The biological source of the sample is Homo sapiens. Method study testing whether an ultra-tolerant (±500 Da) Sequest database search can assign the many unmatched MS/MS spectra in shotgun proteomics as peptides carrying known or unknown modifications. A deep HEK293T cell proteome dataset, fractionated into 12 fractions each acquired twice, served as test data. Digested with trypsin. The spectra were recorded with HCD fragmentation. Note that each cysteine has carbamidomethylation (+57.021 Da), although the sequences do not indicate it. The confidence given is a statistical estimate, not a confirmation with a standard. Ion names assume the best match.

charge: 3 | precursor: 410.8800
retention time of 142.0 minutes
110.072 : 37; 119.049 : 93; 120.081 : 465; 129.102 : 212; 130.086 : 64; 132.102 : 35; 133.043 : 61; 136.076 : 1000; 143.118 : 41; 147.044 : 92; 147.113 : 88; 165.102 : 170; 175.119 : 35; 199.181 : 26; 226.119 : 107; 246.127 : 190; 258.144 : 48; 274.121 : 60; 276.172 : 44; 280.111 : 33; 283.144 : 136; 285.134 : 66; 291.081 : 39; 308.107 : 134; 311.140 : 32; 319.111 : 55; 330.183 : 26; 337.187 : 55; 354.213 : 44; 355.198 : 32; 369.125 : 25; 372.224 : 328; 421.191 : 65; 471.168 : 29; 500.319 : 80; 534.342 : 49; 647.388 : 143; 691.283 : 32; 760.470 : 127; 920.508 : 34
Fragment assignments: imm F at 120.081, y1-H2O at 129.102, y1-NH3 at 130.086, imm C(cam) at 133.043, imm Y at 136.076, y1 at 147.113, internal-PQ at 226.119, internal-CL-CO at 246.127, y2-NH3 at 258.144, internal-CL at 274.121, internal-FK at 276.172, internal-FC-CO at 280.111, a2 at 283.144, internal-FC at 308.107, b2 at 311.140, y3-H2O at 354.213, y3-NH3 at 355.198, y3 at 372.224, internal-FCL at 421.191, b3 at 471.168, y4 at 500.319, y5 at 647.388, y6 at 760.470, y7 at 920.508
Likeliest peptide: YFCLFKPQK
Probability: 90%
Calculated monoisotopic mass: 1229.6267 Da
Precursor mass error: -6.9 ppm
Share of listed intensity explained: 80%
Bonds covered: 6 of 8
Protein's organism: Homo sapiens
Precursor neutral mass: 1229.618 Da
Order taken from the database: Y1-F2, P7-Q8